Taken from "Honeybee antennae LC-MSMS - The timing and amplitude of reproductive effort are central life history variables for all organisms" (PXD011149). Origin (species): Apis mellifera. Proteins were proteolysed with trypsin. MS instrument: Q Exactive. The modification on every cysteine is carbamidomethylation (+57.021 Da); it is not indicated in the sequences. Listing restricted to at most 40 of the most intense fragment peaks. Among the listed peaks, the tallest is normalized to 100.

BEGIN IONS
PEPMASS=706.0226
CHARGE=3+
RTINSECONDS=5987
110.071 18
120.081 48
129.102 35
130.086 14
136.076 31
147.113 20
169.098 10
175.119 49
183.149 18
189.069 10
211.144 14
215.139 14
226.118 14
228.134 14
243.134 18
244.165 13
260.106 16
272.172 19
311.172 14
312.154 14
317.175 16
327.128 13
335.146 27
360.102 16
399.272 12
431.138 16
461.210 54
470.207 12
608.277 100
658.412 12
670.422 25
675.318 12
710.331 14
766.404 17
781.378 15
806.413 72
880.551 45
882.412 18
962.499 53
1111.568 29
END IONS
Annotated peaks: y1 +R at 175.119 | y4 +GND at 461.210 | y5 +F at 608.277 | y7 +VV at 806.413 | y9 +GV at 962.499 | b2 +GM at 189.069 | b3 +A at 260.106 | b5-NH3 at 470.207 | LE-CO internal at 215.139 | LN internal at 228.134 | LE internal at 243.134 | PDN internal at 327.128 | immonium F at 120.081
Suggested sequence: GMALNLEPDNVGVVVFGNDR, probability 90%
PTMs: none
Chemical formula: C91H146N26O30S
Calculated monoisotopic mass: 2115.0419 Da
Precursor mass error: +1.9 ppm
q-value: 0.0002
Protein: ATP synthase subunit alpha (409114, A0A7M7R5I4)
Position in protein: 98-117
Neutral mass: 2115.046 Da
Stretches of unproven order: G1-M2, L4-V11, G12-V13, G17-D19